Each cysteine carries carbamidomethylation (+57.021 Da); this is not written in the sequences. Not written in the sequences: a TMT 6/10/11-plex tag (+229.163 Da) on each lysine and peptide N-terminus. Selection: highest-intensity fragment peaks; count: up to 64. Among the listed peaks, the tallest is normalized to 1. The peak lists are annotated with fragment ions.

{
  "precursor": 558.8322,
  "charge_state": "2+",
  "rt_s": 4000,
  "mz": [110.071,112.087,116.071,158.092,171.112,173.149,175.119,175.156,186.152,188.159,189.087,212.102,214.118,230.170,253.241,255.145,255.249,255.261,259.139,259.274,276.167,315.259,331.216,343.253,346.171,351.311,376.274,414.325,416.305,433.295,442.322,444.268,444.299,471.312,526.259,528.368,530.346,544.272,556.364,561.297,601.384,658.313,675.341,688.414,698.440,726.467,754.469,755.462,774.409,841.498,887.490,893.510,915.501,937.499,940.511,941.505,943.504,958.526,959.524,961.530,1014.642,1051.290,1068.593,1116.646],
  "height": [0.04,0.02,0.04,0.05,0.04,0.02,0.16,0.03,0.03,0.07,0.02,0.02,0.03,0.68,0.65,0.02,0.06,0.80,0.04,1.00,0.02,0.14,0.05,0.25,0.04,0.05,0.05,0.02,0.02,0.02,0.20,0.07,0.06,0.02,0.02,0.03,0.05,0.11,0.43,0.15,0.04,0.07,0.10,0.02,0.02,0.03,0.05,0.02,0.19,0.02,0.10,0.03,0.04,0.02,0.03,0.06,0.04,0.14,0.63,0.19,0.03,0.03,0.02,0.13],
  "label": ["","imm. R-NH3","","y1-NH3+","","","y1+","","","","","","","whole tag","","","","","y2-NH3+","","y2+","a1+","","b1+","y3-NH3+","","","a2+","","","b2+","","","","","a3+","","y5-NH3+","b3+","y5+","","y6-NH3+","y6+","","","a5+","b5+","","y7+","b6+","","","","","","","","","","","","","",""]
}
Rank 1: LVNPTSTR [0.99]
PTMs: only the fixed ones; Error: -0.3 ppm; Backbone bonds with an ion: 6 of 7; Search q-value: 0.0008; From protein: Src 1 kinase-associated phosphoprotein (AM593_07122, A0A409V6L2); Protein positions: 95-102; Taxon: Mytilus galloprovincialis; Observed mass: 1115.650 Da; Stretches of unproven order: P4-T5

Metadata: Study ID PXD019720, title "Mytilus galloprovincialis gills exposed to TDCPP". The biological material was derived from Mytilus galloprovincialis. Recorded for this sample: run type: fraction series; material: gills; mixed conditions: control, solvent control (acetone) and TDCPP 10 µg/L at 7 and 28 days; extract: high pH reversed-phase peptide fraction; fraction: fraction 6. The proteins were cleaved with trypsin. Measurements were performed with LTQ Orbitrap Elite as the instrument.